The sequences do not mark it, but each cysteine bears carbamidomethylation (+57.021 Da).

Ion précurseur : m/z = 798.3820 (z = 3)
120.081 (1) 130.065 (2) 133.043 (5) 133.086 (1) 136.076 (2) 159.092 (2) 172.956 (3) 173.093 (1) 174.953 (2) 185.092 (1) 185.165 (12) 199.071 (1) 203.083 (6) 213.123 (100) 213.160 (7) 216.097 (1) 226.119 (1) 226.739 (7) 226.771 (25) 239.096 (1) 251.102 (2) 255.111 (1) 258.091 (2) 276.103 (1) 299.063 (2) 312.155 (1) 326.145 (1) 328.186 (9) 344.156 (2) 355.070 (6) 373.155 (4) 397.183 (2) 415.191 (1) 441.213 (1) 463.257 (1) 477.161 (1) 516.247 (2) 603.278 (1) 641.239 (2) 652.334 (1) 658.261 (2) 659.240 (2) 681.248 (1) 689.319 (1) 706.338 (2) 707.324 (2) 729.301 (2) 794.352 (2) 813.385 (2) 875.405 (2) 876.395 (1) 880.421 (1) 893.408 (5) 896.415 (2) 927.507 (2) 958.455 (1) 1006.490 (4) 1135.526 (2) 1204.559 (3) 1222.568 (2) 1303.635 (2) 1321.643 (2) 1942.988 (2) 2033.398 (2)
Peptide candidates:
- VIDYN(+0.98)TWIESVIAGNTAATCPP | 0.85
- none of these | 0.15
Monoisotopic mass: 2392.1257 Da; Mass error: -0.6 ppm; Cleavages seen: 10 of 21; Observed mass: 2392.124 Da
Ions assigned: 133.043 imm. C(cam), 136.076 imm. Y, 159.092 imm. W, 173.093 internal TA, 185.165 a2, 213.123 y2, 213.160 b2, 216.097 internal NT, 258.091 internal CP, 328.186 b3, 344.156 internal AGNT, 373.155 y3, 516.247 internal N(+0.98)TWI, 689.319 b6-H2O, 707.324 b6, 875.405 b7-H2O, 893.408 b7, 1006.490 b8, 1135.526 b9, 1204.559 b10-H2O, 1222.568 b10, 1303.635 b11-H2O, 1321.643 b11

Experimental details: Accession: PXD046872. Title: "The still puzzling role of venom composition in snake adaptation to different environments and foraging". Venoms from five sympatric pit viper species (Bothrocophias hyoprora, Bothrops taeniatus, Bothrops bilineatus smaragdinus, Bothrops brazili, Bothrops atrox) collected in the wild in the Amazon rainforest were compared. The aim was to see whether venom composition relates to arboreal versus terrestrial habitat or to species dispersal. Venom gland transcriptomes served as the database for shotgun proteomics of venoms pooled per species, each injected three times. Recorded for this sample: material: venom (pooled per species); extract: in-solution tryptic digest (FASP); setting: wild-caught, Amazon rainforest. The proteins underwent trypsin digestion. Instrument: Orbitrap Exploris 480.